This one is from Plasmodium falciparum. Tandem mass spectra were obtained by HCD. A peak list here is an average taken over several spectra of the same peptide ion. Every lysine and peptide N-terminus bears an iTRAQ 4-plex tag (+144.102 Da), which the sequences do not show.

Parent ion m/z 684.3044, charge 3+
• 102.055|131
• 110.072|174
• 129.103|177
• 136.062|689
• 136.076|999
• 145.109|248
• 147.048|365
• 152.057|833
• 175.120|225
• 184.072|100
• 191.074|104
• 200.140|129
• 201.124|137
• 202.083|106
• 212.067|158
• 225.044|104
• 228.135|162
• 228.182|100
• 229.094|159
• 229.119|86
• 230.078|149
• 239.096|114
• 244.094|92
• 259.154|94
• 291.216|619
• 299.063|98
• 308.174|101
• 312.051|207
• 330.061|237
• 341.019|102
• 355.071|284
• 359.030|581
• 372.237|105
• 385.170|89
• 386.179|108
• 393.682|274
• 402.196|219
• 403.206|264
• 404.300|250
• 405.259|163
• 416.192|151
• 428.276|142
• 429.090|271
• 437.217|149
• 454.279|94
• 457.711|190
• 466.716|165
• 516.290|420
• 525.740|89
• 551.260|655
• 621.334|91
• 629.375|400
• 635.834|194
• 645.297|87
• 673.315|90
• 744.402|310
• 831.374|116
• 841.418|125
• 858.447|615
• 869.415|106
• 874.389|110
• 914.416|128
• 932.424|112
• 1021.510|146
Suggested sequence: YENPS(+79.97)NTYNDLLNNR [95%]
Mods: phosphorylation on S5; Backbone bonds with an ion: 10 of 14
Peak assignments:
y1 175.120
y3 403.206
y4 516.290
y5 629.375
y6 744.402
y7 858.447
y8 1021.510
b1 308.174
b2 437.217
b3 551.260
y3-NH3 386.179
y7-NH3 841.418
b6-H3PO4 831.374
b7-H3PO4 932.424
E immonium 102.055
Y immonium 136.076
intact tag 145.109